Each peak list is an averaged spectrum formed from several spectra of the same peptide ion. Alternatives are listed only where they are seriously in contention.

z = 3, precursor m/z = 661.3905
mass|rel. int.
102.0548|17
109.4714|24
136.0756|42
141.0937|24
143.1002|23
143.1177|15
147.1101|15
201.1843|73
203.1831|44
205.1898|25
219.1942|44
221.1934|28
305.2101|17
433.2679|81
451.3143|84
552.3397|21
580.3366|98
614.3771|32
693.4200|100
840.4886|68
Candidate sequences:
1. [+304.2054]-QFLFISSAGIYK[+304.2054], probability 99%
Share of listed intensity explained: 62%; Order taken from the database: I5-I10
Fragment matches: 451.31: y1 | 614.38: y2 | 433.27: b1 | 580.34: b2 | 693.42: b3 | 840.49: b4 | 552.34: a2 | 136.08: imm(Y) | 305.21: cleaved tag

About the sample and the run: Source organism: Arabidopsis thaliana. The method of fragmentation was HCD.